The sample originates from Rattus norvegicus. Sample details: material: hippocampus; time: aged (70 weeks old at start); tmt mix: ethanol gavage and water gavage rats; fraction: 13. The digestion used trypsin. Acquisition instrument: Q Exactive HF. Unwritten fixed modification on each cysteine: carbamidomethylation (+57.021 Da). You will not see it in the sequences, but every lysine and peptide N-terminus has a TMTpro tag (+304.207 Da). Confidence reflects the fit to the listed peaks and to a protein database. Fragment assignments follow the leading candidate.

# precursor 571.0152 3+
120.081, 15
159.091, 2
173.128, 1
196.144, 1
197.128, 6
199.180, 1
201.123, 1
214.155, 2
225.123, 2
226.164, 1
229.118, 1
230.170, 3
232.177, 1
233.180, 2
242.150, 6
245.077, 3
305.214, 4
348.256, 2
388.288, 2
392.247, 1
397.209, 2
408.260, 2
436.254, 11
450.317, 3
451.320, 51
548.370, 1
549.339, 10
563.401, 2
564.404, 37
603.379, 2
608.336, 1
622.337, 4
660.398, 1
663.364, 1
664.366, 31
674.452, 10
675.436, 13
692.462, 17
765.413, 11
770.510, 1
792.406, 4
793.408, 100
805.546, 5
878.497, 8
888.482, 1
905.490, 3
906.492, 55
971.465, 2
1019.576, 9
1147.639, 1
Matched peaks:
mz,ion
451.320,y1
226.164,y1++
564.404,y2
692.462,y3
805.546,y4
436.254,b1
549.339,b2
664.366,b3
793.408,b4
906.492,b5
1019.576,b6
1147.639,b7
674.452,y3-H2O
675.436,y3-NH3
888.482,b5-H2O
408.260,a1
765.413,a4
878.497,a5
201.123,int. LD-CO
214.155,int. LQ-CO
229.118,int. LD
242.150,int. LQ
245.077,int. DE
305.214,intact tag
Suggested sequence: MLDELLQLK [firm, 99%]
PTMs: only the fixed ones
Calculated monoisotopic mass: 1710.0247 Da
Error: -0.5 ppm
Share of listed intensity explained: 85%
Bonds covered: 8 of 8
Measured neutral mass: 1710.024 Da
Specificity: one end was not made by the enzyme
Residues the ladder does not order: none